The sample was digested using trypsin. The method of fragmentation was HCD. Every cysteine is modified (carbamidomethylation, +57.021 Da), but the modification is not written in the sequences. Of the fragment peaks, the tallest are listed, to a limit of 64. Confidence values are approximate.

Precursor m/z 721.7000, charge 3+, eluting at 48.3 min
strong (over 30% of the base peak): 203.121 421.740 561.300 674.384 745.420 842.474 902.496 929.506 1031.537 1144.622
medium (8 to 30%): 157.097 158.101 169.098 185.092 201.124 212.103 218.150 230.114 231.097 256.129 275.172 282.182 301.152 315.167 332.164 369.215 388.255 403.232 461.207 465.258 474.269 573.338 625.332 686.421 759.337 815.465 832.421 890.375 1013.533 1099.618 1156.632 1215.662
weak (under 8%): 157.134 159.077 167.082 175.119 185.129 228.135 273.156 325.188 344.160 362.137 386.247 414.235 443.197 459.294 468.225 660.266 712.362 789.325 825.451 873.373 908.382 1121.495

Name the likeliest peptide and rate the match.
MVTEMGSATVGGISPALSANAAK 99%

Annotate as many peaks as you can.
842.474 is y9, 929.506 is y10, 561.300 is y6, 203.121 is a2, 421.740 is y9++, 674.384 is y7, 745.420 is y8, 1156.632 is y13, 169.098 is int(PA), 256.129 is int(SPA), 474.269 is y5, 369.215 is int(ISPA), 890.375 is b9-H2O, 185.092 is int(SP), 403.232 is y4, 315.167 is int(TVGG), 157.097 is int(VG), 461.207 is b4, 332.164 is b3, 231.097 is int(TE), 201.124 is y2-NH3, 465.258 is y10++, 218.150 is y2, 282.182 is int(PAL), 1099.618 is y12, 443.197 is b4-H2O, 908.382 is b9, 362.137 is int(TEM), 789.325 is b8-H2O, 825.451 is y9-NH3, 1121.495 is b12, 159.077 is int(SA), 228.135 is int(GGI), 185.129 is int(AL), 167.082 is int(SP-H2O), 157.134 is int(AL-CO)

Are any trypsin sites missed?
There are none.

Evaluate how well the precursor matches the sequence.
Calculated m/z: 721.6977; error: +3.2 ppm.

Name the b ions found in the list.
b3, b4, b9 and b12.